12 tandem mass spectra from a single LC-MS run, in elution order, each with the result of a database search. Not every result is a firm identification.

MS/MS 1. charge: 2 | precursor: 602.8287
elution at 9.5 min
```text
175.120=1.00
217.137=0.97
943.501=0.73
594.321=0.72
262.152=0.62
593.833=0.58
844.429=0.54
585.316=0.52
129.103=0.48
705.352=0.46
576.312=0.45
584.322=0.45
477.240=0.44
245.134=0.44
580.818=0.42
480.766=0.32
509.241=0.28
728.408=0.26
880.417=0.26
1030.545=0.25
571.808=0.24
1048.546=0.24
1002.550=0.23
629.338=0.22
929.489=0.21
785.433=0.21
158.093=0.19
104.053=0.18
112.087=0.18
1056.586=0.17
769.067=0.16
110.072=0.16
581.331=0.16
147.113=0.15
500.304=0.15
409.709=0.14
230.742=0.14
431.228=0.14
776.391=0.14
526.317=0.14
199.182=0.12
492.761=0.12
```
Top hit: MIVREVGSGTR (0.99)
Mods: none | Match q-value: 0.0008
Peak labels: 175.120 is y1 | 477.240 is y5 | 576.312 is y6 | 705.352 is y7 | 431.228 is y8++ | 480.766 is y9++ | 245.134 is b2 | 500.304 is b4 | 629.338 is b5 | 728.408 is b6 | 785.433 is b7 | 929.489 is b9 | 1030.545 is b10 | 158.093 is y1-NH3 | 844.429 is y8-NH3 | 943.501 is y9-NH3 | 1056.586 is y10-NH3 | 217.137 is a2 | 593.833 is parent-H2O++ | 594.321 is parent-NH3++ | 104.053 is immonium M | 112.087 is immonium R-NH3

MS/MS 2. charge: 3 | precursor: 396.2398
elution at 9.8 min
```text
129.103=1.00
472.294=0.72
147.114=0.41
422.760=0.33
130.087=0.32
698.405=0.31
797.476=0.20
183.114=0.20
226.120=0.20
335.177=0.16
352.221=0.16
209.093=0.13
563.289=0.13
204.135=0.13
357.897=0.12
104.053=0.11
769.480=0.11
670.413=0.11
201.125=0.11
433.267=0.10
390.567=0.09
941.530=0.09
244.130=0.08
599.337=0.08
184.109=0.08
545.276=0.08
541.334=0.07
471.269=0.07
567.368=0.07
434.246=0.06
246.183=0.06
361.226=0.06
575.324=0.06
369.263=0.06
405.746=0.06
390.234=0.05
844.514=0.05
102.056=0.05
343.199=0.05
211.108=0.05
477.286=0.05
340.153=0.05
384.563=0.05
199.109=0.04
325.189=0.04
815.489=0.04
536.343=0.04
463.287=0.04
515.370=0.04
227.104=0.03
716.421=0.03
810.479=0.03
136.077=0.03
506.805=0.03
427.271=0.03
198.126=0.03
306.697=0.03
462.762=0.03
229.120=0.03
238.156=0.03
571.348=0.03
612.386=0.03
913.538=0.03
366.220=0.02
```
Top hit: DKVLRPTMVK (0.99)
Mods: none | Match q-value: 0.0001
Peak labels: 147.114 is y1 | 246.183 is y2 | 575.324 is y5 | 366.220 is y6++ | 844.514 is y7 | 422.760 is y7++ | 472.294 is y8++ | 536.343 is y9++ | 357.897 is y9+++ | 244.130 is b2 | 343.199 is b3 | 612.386 is b5 | 306.697 is b5++ | 405.746 is b7++ | 941.530 is b8 | 471.269 is b8++ | 129.103 is y1-H2O | 130.087 is y1-NH3 | 463.287 is y8-H2O++ | 226.120 is b2-H2O | 227.104 is b2-NH3 | 325.189 is b3-H2O | 913.538 is a8 | 390.234 is parent-H2O+++ | 390.567 is parent-NH3+++ | 199.109 is internal PT | 369.263 is internal VLR | 104.053 is immonium M

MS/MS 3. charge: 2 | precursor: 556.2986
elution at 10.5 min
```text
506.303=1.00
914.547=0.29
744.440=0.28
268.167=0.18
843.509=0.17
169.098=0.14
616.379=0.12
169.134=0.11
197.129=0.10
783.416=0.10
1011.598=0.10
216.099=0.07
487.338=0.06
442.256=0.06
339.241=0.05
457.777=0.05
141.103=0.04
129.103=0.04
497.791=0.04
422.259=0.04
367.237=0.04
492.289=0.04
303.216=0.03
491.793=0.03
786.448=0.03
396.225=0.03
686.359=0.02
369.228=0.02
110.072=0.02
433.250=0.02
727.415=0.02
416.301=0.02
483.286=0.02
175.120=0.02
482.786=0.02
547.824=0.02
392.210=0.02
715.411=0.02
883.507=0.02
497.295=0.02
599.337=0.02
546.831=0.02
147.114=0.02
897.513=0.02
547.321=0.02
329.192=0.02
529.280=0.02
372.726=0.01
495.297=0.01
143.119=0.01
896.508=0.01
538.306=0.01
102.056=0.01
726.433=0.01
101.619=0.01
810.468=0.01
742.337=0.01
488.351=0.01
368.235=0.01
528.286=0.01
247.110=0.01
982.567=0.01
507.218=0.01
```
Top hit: TNLPSAAQPGR (0.90)
Mods: none | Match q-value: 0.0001
Peak labels: 175.120 is y1 | 329.192 is y3 | 528.286 is y5 | 599.337 is y6 | 686.359 is y7 | 783.416 is y8 | 392.210 is y8++ | 896.508 is y9 | 216.099 is b2
Looks chimeric with: VPAVQEAIRK/2 at m/z 555.84, with 147.114 is y1 | 197.129 is b2 | 268.167 is b3 | 303.216 is y2 | 367.237 is b4 | 416.301 is y3 | 487.338 is y4 | 495.297 is b5 | 616.379 is y5 | 744.440 is y6 | 843.509 is y7 | 914.547 is y8 | 1011.598 is y9

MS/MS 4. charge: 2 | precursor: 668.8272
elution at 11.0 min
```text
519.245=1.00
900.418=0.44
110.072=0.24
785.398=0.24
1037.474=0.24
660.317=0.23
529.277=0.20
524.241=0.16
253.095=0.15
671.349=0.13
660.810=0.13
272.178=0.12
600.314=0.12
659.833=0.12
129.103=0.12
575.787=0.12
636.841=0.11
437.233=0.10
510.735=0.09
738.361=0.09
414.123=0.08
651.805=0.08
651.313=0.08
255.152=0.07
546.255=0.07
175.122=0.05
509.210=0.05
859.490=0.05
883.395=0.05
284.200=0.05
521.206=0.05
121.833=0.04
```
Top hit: WLHDNAAPQER (0.99)
Mods: none | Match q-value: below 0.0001
Peak labels: 175.122 is y1 | 529.277 is y4 | 600.314 is y5 | 671.349 is y6 | 785.398 is y7 | 900.418 is y8 | 1037.474 is y9 | 519.245 is y9++ | 575.787 is y10++ | 437.233 is b3 | 883.395 is y8-NH3 | 510.735 is y9-NH3++ | 272.178 is a2 | 659.833 is parent-H2O++ | 660.317 is parent-NH3++ | 253.095 is internal HD | 110.072 is immonium H

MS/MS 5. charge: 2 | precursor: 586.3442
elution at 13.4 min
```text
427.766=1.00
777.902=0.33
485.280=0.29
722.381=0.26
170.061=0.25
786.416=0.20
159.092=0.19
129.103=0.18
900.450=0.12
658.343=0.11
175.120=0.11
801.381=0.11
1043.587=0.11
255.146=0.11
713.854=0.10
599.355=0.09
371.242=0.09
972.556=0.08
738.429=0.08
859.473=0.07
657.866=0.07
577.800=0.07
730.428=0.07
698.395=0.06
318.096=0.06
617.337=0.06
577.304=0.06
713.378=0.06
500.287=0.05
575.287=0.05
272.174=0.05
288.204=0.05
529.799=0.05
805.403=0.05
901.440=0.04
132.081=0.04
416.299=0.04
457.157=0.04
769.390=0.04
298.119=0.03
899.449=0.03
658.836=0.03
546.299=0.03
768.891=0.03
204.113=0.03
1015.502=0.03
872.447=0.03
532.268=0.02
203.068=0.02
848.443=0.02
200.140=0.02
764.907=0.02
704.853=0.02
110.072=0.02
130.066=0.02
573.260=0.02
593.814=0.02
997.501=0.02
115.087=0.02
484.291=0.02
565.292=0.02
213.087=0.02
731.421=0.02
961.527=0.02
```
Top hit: KAIELANAVSR (0.90)
Mods: none | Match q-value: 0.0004
Peak labels: 175.120 is y1 | 546.299 is y5 | 617.337 is y6 | 730.428 is y7 | 859.473 is y8 | 972.556 is y9 | 1043.587 is y10 | 200.140 is b2

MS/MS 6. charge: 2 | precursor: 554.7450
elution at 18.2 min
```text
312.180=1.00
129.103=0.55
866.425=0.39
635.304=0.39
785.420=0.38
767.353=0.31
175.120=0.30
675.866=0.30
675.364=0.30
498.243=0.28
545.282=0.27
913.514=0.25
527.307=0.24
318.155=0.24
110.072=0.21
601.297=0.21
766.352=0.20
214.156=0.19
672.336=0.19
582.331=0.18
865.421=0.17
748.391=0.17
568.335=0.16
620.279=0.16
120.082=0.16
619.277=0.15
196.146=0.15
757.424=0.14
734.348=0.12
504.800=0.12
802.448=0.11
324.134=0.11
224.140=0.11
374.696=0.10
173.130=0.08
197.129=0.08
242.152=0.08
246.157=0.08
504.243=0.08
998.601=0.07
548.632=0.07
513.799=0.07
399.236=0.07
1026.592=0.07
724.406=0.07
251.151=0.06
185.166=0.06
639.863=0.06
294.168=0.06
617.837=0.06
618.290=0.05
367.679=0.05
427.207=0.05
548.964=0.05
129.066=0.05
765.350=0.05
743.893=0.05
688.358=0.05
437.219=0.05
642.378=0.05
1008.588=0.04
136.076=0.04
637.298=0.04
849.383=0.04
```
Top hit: QMDPEEFGR (0.90)
Mods: none | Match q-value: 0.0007
Peak labels: 175.120 is y1 | 637.298 is y5 | 734.348 is y6 | 367.679 is y6++ | 849.383 is y7 | 120.082 is immonium F
Looks chimeric with: SLREDALKLHADHR/3 at m/z 554.30, with 312.180 is y2 | 427.207 is y3 | 498.243 is y4 | 601.297 is b5 | 635.304 is y5 | 672.336 is b6 | 748.391 is y6 | 785.420 is b7 | 913.514 is b8

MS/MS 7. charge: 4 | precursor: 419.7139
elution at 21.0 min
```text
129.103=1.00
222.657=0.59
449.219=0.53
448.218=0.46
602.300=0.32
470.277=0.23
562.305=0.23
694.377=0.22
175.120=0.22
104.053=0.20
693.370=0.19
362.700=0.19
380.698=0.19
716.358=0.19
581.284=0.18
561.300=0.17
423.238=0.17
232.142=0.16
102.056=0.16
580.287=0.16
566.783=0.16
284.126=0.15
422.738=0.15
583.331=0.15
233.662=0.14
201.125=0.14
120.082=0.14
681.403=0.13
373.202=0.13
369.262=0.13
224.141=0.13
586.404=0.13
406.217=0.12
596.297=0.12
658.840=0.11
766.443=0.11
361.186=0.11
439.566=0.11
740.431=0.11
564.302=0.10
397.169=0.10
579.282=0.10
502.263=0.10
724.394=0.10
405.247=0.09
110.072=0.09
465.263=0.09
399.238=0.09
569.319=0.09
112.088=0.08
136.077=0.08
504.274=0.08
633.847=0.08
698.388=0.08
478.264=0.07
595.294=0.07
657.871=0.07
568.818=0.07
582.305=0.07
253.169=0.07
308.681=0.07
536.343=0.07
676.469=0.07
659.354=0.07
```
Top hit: MLDLAEKDGRDWAR (0.99)
Mods: none | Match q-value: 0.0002
Peak labels: 175.120 is y1 | 380.698 is y6++ | 502.263 is y8++ | 566.783 is y9++ | 602.300 is y10++ | 658.840 is y11++ | 439.566 is y11+++ | 716.358 is y12++ | 102.056 is immonium E | 104.053 is immonium M | 112.088 is immonium R-NH3
Looks chimeric with: KSSFELLSEGR/3 at m/z 418.22, with 232.142 is y2 | 361.186 is y3 | 448.218 is y4 | 561.300 is y5 | 579.282 is b5

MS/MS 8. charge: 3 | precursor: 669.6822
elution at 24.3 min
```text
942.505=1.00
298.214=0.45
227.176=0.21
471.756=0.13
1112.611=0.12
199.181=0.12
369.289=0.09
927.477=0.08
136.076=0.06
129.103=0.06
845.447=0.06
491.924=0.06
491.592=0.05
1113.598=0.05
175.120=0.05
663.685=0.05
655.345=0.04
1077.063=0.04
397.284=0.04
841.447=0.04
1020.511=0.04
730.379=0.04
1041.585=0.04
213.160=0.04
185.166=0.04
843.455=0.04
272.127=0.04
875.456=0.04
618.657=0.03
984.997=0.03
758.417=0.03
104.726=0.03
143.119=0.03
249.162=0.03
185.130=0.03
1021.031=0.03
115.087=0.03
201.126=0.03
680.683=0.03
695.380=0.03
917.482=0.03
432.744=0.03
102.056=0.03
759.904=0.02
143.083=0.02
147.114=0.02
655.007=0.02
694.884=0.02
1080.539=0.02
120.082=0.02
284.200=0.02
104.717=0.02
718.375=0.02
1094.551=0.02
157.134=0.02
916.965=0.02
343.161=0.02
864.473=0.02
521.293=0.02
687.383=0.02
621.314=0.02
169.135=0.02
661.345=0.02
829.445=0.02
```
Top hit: TRTLEEVGQEFGVTRER (0.90)
Mods: none | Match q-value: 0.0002
Peak labels: 175.120 is y1 | 864.473 is y7 | 432.744 is y7++ | 730.379 is b6 | 829.445 is b7 | 916.965 is b16++ | 663.685 is parent-H2O+++ | 102.056 is immonium E | 120.082 is immonium F
Looks chimeric with: ILAVPSAAVNEVR/2 at m/z 669.89, with 227.176 is b2 | 298.214 is b3 | 397.284 is b4 | 687.383 is y6 | 758.417 is y7 | 845.447 is y8 | 942.505 is y9 | 1112.611 is y11

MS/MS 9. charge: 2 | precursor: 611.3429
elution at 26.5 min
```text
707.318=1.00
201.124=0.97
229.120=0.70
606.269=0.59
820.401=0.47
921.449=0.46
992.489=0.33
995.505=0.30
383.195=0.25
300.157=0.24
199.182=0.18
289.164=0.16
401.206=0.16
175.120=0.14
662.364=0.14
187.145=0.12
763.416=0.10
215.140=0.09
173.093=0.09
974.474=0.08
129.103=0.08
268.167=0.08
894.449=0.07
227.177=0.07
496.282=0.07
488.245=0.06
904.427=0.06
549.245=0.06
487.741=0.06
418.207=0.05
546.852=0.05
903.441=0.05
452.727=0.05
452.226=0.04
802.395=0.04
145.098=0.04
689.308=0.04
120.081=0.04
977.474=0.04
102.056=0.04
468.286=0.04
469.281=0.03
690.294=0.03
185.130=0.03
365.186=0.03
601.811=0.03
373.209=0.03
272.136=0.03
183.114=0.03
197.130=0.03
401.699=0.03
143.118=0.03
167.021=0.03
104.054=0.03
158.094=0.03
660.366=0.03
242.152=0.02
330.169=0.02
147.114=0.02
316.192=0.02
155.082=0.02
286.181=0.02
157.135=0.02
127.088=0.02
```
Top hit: LITMTPNYLR (0.85)
Mods: none | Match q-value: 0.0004
Peak labels: 175.120 is y1 | 662.364 is y5 | 763.416 is y6 | 894.449 is y7 | 995.505 is y8 | 227.177 is b2 | 158.094 is y1-NH3 | 373.209 is y6-H2O++ | 199.182 is a2 | 104.054 is immonium M
Looks chimeric with: DLATLTGMENR/2 at m/z 610.81, with 229.120 is b2 | 289.164 is y2 | 300.157 is b3 | 401.206 is b4 | 418.207 is y3 | 549.245 is y4 | 606.269 is y5 | 707.318 is y6 | 820.401 is y7 | 921.449 is y8 | 992.489 is y9

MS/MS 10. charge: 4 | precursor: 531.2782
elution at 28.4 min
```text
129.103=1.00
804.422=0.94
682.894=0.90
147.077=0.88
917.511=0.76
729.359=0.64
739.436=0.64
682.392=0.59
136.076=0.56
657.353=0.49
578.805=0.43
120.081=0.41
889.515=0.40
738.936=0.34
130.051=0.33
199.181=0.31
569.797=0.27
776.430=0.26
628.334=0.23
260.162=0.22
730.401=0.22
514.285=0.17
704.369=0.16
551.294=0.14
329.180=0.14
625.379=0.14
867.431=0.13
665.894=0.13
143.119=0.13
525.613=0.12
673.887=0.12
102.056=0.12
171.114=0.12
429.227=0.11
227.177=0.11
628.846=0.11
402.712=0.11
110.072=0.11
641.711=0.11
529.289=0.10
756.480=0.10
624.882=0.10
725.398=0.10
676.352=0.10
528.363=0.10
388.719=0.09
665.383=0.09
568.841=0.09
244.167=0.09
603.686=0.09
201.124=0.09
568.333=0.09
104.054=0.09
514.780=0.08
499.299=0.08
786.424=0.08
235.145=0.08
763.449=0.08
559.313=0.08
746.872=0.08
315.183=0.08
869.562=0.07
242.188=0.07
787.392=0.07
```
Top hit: IKDFAEYVEGLKPEEAQR (0.90)
Mods: none | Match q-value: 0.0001
Peak labels: 729.359 is y6 | 429.227 is y7++ | 514.285 is y9++ | 578.805 is y10++ | 628.334 is y11++ | 242.188 is b2 | 704.369 is b6 | 867.431 is b7 | 569.797 is y10-H2O++ | 102.056 is immonium E | 120.081 is immonium F | 136.076 is immonium Y

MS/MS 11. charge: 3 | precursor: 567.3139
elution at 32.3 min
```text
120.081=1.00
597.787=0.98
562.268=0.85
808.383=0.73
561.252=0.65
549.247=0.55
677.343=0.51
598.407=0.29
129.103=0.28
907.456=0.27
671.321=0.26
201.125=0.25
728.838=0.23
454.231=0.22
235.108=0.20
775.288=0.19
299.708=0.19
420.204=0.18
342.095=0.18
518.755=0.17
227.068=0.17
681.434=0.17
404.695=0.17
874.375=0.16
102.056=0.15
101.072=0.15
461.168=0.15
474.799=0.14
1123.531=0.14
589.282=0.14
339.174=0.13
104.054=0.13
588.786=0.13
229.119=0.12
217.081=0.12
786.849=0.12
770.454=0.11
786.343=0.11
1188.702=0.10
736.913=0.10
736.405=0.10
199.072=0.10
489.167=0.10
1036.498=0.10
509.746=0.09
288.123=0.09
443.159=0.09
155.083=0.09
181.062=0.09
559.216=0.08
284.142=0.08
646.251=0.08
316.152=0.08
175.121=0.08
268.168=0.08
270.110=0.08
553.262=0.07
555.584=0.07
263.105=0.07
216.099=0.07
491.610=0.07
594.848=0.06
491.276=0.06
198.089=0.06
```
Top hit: VEPWTGFLGDPVVRK (0.90)
Mods: none | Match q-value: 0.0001
Peak labels: 598.407 is y5 | 299.708 is y5++ | 770.454 is y7 | 594.848 is y11++ | 736.405 is y13++ | 491.276 is y13+++ | 229.119 is b2 | 129.103 is y1-H2O | 201.125 is a2 | 102.056 is immonium E | 120.081 is immonium F | 491.610 is y13+++ isotope | 736.913 is y13++ isotope
Looks chimeric with: QDDFASEVMKEMNR/3 at m/z 567.26, with 175.121 is y1 | 420.204 is y3 | 549.247 is y4 | 677.343 is y5 | 808.383 is y6 | 907.456 is y7 | 1036.498 is y8 | 1123.531 is y9

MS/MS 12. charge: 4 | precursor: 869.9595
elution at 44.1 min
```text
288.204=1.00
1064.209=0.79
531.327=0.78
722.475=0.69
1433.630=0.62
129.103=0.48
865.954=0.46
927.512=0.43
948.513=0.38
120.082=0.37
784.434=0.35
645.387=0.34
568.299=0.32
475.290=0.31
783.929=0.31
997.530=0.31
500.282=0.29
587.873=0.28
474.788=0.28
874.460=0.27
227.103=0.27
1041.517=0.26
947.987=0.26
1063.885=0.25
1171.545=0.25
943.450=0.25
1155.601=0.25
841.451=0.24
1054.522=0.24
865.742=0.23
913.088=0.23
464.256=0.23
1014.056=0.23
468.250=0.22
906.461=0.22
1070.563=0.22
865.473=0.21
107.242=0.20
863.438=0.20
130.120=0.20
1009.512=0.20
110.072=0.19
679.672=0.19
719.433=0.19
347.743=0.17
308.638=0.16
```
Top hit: FKDKELDFSRIPAAEFVNTINNPAMKPDIR (0.60)
Peak labels: 288.204 is y2 | 500.282 is y4 | 927.512 is y8 | 464.256 is y8++ | 1155.601 is y10 | 865.473 is y15++ | 874.460 is b15++ | 947.987 is b16++ | 997.530 is b17++ | 1063.885 is b28+++ | 865.954 is b15-NH3++ | 120.082 is immonium F

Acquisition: The biological source of the sample is Acididesulfobacillus acetoxydans. Sample conditions: strain: DSM 29876; material: cells; medium: anoxic basal medium with glycerol and yeast extract; time: mid-exponential phase; treatment: sulfate as electron acceptor (20 mM sulfate). Digested with trypsin. Spectra were recorded on Orbitrap Exploris 480 using HCD fragmentation.